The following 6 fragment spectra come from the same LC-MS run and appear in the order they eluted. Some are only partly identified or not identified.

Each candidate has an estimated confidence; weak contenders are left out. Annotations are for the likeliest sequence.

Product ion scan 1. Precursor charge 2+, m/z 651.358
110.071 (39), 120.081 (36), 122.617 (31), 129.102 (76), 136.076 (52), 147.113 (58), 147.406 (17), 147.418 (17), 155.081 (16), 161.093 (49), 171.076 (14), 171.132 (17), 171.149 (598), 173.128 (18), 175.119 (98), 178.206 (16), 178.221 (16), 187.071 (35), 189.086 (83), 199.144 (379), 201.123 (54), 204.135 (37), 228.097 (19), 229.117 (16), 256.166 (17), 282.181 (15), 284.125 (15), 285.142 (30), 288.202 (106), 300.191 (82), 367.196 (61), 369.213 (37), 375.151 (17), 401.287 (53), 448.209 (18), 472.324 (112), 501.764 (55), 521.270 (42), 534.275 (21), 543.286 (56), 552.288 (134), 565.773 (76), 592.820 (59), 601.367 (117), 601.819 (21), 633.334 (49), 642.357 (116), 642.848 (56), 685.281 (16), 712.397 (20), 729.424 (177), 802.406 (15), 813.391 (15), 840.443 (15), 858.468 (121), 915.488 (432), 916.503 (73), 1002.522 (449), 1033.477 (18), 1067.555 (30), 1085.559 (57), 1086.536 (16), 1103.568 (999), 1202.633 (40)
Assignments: {"internal TS-CO": 161.093, "internal TS-H2O": 171.076, "a2": 171.149, "internal VT-CO": 173.128, "y1": 175.119, "internal GE": 187.071, "internal TS": 189.086, "b2": 199.144, "internal VT": 201.123, "b3-H2O": 282.181, "y2": 288.202, "b3": 300.191, "b4-H2O": 369.213, "internal TSGE": 375.151, "y3": 401.287, "y4": 472.324, "y9++": 501.764, "y10-H2O++": 543.286, "y10++": 552.288, "y11-H2O++": 592.820, "y5": 601.367, "y11++": 601.819, "precursor-H2O++": 642.357, "precursor-NH3++": 642.848, "y6-NH3": 712.397, "y6": 729.424, "y7": 858.468, "y8": 915.488, "y8 isotope": 916.503, "y9": 1002.522, "y10-H2O": 1085.559, "y10-NH3": 1086.536, "y10": 1103.568, "y11": 1202.633}
Best match: VVTSGEQEAILR
Chance of being right: 99%
Alternatives: n/a

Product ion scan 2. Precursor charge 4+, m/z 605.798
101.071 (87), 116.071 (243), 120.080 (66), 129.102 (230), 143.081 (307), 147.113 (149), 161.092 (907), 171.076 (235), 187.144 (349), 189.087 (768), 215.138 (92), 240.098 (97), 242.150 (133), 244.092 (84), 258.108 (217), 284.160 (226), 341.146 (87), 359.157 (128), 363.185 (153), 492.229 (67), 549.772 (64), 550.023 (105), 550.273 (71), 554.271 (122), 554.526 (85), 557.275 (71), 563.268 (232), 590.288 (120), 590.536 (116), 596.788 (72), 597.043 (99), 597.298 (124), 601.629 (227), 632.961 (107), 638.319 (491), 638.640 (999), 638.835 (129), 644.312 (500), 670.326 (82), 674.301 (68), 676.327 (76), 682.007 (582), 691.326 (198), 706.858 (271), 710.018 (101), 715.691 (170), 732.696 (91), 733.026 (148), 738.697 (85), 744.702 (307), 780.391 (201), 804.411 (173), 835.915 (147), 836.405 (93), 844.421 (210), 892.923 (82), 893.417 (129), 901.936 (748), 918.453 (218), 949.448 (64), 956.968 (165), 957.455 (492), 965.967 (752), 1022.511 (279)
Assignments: {"imm Q": 101.071, "imm F": 120.080, "y1-H2O": 129.102, "internal AA": 143.081, "y1": 147.113, "a2": 161.092, "b2-H2O": 171.076, "internal TI-CO": 187.144, "b2": 189.087, "internal TI": 215.138, "internal IQ": 242.150, "internal QD": 244.092, "b3-H2O": 258.108, "b4-H2O": 359.157, "y3": 363.185, "y4": 492.229, "y5": 563.268, "y16+++": 601.629, "y17+++": 644.312, "y6-NH3": 674.301, "y18+++": 682.007, "y6": 691.326, "y13++": 706.858, "y20+++": 744.702, "y14++": 780.391, "y7": 804.411, "y15-NH3++": 835.915, "y15-NH3++ isotope": 836.405, "y15++": 844.421, "y16-H2O++": 892.923, "y16-NH3++": 893.417, "y16++": 901.936, "y8": 918.453, "y17-H2O++": 956.968, "y17-NH3++": 957.455, "y17++": 965.967, "y18++": 1022.511}
Best match: TSSTIQDQFHSAAKNLQAESEK
Chance of being right: 99%
Alternatives: n/a

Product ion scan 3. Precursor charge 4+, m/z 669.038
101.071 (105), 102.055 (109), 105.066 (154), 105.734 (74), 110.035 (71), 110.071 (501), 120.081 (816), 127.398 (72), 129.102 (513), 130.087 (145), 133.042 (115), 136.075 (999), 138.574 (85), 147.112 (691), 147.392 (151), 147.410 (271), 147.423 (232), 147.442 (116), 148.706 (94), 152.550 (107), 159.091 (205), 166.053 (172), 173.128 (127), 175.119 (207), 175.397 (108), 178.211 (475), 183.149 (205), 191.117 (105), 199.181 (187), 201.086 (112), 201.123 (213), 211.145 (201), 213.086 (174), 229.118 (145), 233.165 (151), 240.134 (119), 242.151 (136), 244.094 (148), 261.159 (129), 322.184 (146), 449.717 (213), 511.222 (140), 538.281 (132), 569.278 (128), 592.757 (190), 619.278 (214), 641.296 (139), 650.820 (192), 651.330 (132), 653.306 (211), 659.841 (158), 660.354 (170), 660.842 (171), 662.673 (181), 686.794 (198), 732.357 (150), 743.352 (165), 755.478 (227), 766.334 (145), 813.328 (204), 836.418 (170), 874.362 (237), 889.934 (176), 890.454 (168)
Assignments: {"imm E": 102.055, "imm H": 110.071, "imm F": 120.081, "imm C(cam)": 133.042, "imm Y": 136.075, "imm W": 159.091, "y1": 175.119, "y2": 322.184, "y7++": 511.222, "y8++": 592.757, "y4": 619.278, "y10++": 686.794, "y5": 732.357, "b6": 813.328, "y14++": 874.362}
Best match: SC[+57.0215]LEHWLSSSNTSYC[+57.0215]ELC[+57.0215]HFR
Chance of being right: 90%
Alternatives: n/a

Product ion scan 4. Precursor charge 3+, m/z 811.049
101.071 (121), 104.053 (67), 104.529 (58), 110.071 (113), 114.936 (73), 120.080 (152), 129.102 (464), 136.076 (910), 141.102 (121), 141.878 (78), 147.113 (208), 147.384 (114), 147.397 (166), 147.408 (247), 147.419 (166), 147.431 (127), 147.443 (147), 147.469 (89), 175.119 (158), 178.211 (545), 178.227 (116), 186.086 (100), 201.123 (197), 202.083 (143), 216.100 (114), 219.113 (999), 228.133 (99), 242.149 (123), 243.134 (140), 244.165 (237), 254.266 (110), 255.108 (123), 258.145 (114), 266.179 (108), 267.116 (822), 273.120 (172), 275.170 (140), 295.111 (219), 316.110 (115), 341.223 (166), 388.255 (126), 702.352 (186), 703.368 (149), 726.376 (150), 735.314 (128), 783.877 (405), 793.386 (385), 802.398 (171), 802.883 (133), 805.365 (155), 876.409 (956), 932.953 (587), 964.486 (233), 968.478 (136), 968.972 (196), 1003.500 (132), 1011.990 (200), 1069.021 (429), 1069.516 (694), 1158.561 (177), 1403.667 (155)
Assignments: {"imm Q": 101.071, "imm M": 104.053, "imm H": 110.071, "y1-H2O": 129.102, "imm Y": 136.076, "y1": 147.113, "internal GQ": 186.086, "internal NS": 202.083, "internal SAG": 216.100, "internal LQ": 242.149, "internal NSA-H2O": 255.108, "y2-NH3": 258.145, "a2": 267.116, "internal NSA": 273.120, "y2": 275.170, "b2": 295.111, "y3": 388.255, "y13++": 702.352, "y14++": 783.877, "precursor-NH3+++": 805.365, "y16++": 876.409, "y17++": 932.953, "y8": 964.486, "y18++": 968.478, "y18++ isotope": 968.972, "y19-NH3++": 1003.500, "y19++": 1011.990, "y20++": 1069.021, "y20++ isotope": 1069.516, "y10": 1158.561, "y13": 1403.667}
Best match: YMNSALGQYSSAGHC[+57.0215]ALTMLQK
Chance of being right: 99%
Alternatives: n/a

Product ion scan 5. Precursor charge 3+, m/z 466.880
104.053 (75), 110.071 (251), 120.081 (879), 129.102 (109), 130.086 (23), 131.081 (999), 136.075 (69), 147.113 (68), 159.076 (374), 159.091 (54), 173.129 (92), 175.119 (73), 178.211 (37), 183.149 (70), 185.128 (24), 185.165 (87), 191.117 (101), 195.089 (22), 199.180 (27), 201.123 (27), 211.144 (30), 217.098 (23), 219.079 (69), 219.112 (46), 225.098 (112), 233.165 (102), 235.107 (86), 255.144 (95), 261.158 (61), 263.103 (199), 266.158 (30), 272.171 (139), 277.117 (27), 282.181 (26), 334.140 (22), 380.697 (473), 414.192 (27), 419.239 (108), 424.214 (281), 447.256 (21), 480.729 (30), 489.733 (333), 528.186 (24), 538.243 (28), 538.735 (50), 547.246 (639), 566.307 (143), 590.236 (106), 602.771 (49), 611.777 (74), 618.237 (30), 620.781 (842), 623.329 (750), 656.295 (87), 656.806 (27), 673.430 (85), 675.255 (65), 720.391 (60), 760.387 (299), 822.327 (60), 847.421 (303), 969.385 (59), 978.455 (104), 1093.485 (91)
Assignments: {"imm M": 104.053, "imm H": 110.071, "imm F": 120.081, "a2": 131.081, "b2": 159.076, "y1": 175.119, "internal AF-CO": 191.117, "internal HG": 195.089, "internal MS": 219.079, "internal AF": 219.112, "internal SH": 225.098, "internal FD-CO": 235.107, "y2-NH3": 255.144, "internal FD": 263.103, "y2": 272.171, "internal AFD": 334.140, "y6++": 380.697, "y10+++": 414.192, "y3": 419.239, "y7++": 424.214, "y8-H2O++": 480.729, "y8++": 489.733, "y9-H2O++": 538.243, "y9-NH3++": 538.735, "y9++": 547.246, "y4": 566.307, "y10-H2O++": 611.777, "y10++": 620.781, "y5": 623.329, "y11++": 656.295, "y11++ isotope": 656.806, "y6": 760.387, "y7": 847.421, "y8": 978.455, "y9": 1093.485}
Best match: SAFDMSHGFFPR
Chance of being right: 99%
Alternatives: n/a

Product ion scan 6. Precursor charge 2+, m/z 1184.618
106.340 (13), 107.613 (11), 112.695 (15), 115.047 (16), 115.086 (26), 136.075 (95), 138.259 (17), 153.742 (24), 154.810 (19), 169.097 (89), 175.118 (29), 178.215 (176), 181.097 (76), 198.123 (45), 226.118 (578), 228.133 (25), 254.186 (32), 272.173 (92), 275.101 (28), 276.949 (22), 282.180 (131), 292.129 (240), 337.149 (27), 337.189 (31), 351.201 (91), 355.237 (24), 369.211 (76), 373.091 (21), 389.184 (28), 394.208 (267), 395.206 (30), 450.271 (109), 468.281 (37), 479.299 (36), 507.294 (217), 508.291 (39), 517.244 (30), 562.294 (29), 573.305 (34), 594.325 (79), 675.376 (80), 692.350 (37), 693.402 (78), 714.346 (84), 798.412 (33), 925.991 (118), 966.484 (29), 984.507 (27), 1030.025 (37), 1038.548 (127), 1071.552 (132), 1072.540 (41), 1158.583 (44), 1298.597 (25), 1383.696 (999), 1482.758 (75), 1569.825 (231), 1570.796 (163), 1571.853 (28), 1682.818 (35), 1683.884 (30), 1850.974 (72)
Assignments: none
Best match: no peptide assigned

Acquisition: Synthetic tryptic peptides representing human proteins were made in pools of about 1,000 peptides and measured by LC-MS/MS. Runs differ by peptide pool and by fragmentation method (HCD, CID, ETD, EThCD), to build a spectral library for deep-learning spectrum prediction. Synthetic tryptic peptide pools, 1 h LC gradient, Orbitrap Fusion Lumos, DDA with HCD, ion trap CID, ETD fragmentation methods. Conditions of this sample: run type: standard; material: synthetic tryptic peptide pool. Fragmented by HCD. Material: synthetic peptides.